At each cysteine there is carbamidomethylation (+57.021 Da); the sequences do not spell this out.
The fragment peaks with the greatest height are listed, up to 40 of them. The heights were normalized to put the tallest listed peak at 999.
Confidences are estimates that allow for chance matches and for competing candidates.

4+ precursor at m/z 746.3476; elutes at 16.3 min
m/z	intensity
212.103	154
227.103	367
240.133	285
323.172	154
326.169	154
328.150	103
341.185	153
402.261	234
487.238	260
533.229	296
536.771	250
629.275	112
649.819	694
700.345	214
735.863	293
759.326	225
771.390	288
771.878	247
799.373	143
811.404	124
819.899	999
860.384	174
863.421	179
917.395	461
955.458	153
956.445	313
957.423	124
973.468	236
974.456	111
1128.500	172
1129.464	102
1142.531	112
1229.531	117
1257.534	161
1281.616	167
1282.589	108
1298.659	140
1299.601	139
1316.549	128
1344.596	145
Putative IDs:
- DSSSRPETGPNESPAATPEVPTEEDARR	high, 99%
Molecular formula: C120H192N38O51
Precursor error: +0.5 ppm
Explained intensity: 82%
Bond coverage: 15 of 27
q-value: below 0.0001
Protein's organism: Mus musculus
Neutral mass: 2981.361 Da
Residues the ladder does not order: S2-R5, P6-E7, P10-N11, P18-E19, P21-D25, A26-R28
Fragment assignments:
m/z 402.261: y3 +ARR
m/z 973.468: y8
m/z 487.238: y8++
m/z 536.771: y9++ +V
m/z 649.819: y11++ +PE
m/z 700.345: y12++ +T
m/z 735.863: y13++ +A
m/z 771.390: y14++ +A
m/z 819.899: y15++ +P
m/z 863.421: y16++ +S
m/z 956.445: y27+++
m/z 533.229: b5
m/z 759.326: b7 +PE
m/z 860.384: b8 +T
m/z 917.395: b9 +G
m/z 1128.500: b11 +PN
m/z 1257.534: b12 +E
m/z 629.275: b12++
m/z 955.458: y8-H2O
m/z 1281.616: y11-NH3
m/z 811.404: y15-NH3++
m/z 1229.531: a12
m/z 212.103: int(PN)
m/z 227.103: int(PE)
m/z 240.133: int(PAA)
m/z 326.169: int(PEV)
m/z 328.150: int(PET)
m/z 341.185: int(PAAT)

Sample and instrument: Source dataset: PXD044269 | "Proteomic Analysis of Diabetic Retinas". The material is from Mus musculus. The study asks how diabetes changes the retinal proteome and O-glycoproteome in mice. Retinas from streptozotocin-induced diabetic and vehicle-treated control mice were taken 12 weeks after injection and analysed by global GeLC-MS/MS proteomics, with a separate O-glycan enriched workflow. Sample details: strain: C57BL/6J; material: retina; extract: global proteome (no glycan enrichment). Proteolysis was carried out with trypsin. Fragment spectra were generated by HCD and measured on LTQ Orbitrap Velos.